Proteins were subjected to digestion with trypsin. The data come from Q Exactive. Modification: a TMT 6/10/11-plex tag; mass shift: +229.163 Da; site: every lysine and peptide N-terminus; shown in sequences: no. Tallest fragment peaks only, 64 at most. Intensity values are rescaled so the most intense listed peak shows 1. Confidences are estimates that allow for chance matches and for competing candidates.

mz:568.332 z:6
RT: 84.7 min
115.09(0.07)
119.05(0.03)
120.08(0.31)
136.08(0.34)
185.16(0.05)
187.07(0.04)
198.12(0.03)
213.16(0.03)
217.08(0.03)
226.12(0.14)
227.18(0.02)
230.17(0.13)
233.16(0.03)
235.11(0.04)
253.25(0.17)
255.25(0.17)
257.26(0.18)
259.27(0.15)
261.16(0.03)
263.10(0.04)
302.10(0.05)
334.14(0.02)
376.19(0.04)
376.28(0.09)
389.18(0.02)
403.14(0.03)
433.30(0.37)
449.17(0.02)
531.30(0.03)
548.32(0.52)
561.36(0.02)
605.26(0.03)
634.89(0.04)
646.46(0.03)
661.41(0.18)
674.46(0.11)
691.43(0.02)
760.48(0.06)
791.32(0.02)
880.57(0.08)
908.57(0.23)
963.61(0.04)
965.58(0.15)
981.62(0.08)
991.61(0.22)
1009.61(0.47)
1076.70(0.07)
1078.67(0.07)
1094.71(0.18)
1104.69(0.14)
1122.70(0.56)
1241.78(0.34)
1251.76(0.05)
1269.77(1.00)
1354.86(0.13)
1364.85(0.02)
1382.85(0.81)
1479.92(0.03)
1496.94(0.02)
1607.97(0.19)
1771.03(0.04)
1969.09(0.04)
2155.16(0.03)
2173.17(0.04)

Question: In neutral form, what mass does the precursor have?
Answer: Using (m/z − 1.00728) × 6, the mass is 3403.948 Da.

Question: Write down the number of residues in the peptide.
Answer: Peptide length = 24 residues.

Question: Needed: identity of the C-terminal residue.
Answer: K = lysine.

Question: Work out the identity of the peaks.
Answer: 376.28 is y1+ +K, 433.30 is y2+ +G, 548.32 is y3+ +N(deam), 661.41 is y4+ +L, 760.48 is y5+ +V, 674.46 is b2+ +SK, 908.57 is b4+ +PH, 1009.61 is b5+ +T, 1122.70 is b6+ +L, 1269.77 is b7+ +F, 1382.85 is b8+ +L, 1479.92 is b9+ +P, 1607.97 is b10+ +Q, 1771.03 is b11+ +Y, 2173.17 is b15+, 531.30 is y3-NH3+, 991.61 is b5-H2O+, 1104.69 is b6-H2O+, 1251.76 is b7-H2O+, 1364.85 is b8-H2O+, 1969.09 is b13-H2O+, 2155.16 is b15-H2O+, 646.46 is a2+, 880.57 is a4+, 981.62 is a5+, 1094.71 is a6+, 1241.78 is a7+, 1354.86 is a8+, 185.16 is int(LV-CO), 187.07 is int(DA), 198.12 is int(PQ-CO), 213.16 is int(LV), 217.08 is int(TD), 226.12 is int(PQ), 227.18 is int(IL), 233.16 is int(LF-CO), 235.11 is int(DF-CO), 261.16 is int(LF), 263.10 is int(DF), 302.10 is int(DAD), 334.14 is int(ADF), 376.19 is int(DFI), 389.18 is int(PQY), 403.14 is int(TDAD), 449.17 is int(DADF), 605.26 is int(PQYTD), 120.08 is imm(F), 136.08 is imm(Y), 230.17 is whole tag

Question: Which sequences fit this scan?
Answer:
1. SKPHTLFLPQYTDADFILVVLN(deam)GK 99%

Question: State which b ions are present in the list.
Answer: b2, b4, b5, b6, b7, b8, b9, b10, b11 and b15.

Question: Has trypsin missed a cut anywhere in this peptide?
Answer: It has none.